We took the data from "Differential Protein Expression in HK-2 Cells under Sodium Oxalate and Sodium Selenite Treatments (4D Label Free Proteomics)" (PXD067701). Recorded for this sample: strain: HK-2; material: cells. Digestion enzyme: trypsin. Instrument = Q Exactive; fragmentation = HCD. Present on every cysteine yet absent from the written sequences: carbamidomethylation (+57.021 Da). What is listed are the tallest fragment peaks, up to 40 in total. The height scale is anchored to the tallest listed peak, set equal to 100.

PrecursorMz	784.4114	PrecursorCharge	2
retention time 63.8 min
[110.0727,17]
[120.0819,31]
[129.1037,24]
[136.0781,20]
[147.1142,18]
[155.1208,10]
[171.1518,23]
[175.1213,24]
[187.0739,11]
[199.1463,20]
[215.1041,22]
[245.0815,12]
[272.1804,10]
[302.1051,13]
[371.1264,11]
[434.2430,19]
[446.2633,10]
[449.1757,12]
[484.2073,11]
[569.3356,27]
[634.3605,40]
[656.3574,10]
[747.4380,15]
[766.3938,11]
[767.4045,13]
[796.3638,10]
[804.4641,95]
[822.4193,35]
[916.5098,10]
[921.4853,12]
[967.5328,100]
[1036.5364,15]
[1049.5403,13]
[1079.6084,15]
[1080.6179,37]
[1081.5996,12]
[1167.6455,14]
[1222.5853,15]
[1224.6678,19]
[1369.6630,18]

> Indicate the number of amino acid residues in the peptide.
Number of residues: 15.

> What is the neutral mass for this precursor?
1566.808 Da, calculated as (m/z − 1.00728) × 2.

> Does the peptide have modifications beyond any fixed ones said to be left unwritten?
No, none to report.

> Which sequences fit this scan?
VDEGSLYGLSIATSR (prob. 0.99)

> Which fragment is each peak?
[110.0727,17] ?
[120.0819,31] ?
[129.1037,24] ?
[136.0781,20] Imm-Y
[147.1142,18] ?
[155.1208,10] ?
[171.1518,23] ?
[175.1213,24] y1
[187.0739,11] internal-EG
[199.1463,20] ?
[215.1041,22] b2
[245.0815,12] internal-DE
[272.1804,10] ?
[302.1051,13] ?
[371.1264,11] ?
[434.2430,19] y4
[446.2633,10] ?
[449.1757,12] ?
[484.2073,11] ?
[569.3356,27] ?
[634.3605,40] y6
[656.3574,10] ?
[747.4380,15] y7
[766.3938,11] ?
[767.4045,13] ?
[796.3638,10] ?
[804.4641,95] y8
[822.4193,35] ?
[916.5098,10] ?
[921.4853,12] ?
[967.5328,100] y9
[1036.5364,15] ?
[1049.5403,13] ?
[1079.6084,15] ?
[1080.6179,37] y10
[1081.5996,12] ?
[1167.6455,14] y11
[1222.5853,15] ?
[1224.6678,19] y12
[1369.6630,18] ?

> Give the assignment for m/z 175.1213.
It is y1 at m/z 175.1213: the last residue (R), charge 1+.

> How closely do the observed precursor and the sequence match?
With a calculated m/z of 784.4018, the error comes to +12.3 ppm.

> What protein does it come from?
U3 small nucleolar RNA-associated protein 18 homolog (UTP18, Q9Y5J1), residues 421 to 435.

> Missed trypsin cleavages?
There are none.